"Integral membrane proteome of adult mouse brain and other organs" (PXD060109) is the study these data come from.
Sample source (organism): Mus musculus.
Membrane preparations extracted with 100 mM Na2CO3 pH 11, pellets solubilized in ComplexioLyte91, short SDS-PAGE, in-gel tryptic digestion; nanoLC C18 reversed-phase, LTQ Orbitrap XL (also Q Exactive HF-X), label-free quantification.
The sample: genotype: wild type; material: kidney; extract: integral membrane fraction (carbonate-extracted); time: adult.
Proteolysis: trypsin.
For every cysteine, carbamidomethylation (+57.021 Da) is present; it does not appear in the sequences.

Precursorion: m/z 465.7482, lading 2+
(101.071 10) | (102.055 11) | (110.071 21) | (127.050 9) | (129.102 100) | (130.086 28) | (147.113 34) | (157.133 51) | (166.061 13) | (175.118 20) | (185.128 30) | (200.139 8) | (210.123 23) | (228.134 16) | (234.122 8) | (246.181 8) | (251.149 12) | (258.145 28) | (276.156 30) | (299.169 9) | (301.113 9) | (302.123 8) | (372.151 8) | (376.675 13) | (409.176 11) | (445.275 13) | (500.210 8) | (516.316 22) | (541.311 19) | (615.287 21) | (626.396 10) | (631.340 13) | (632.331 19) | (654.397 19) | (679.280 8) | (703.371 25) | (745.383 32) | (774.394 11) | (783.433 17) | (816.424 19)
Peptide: (fo)-KAALQDEK
Confidence: tentative
Also possible: K(fo)AALQDEK, speculative
From protein: Cytochrome P450 4B1 (Cyp4b1, Q64462)
Fragment matches for the first candidate: 101.07 is Q immonium; 102.06 is E immonium; 129.10 is a1; 130.09 is y1-17; 147.11 is y1; 157.13 is internal-AL-28; 185.13 is internal-AL; 200.14 is a2; 210.12 is b2-18; 228.13 is b2; 258.15 is y2-18; 276.16 is y2; 299.17 is b3; 615.29 is y5-17; 632.33 is y5; 703.37 is y6; 774.39 is y7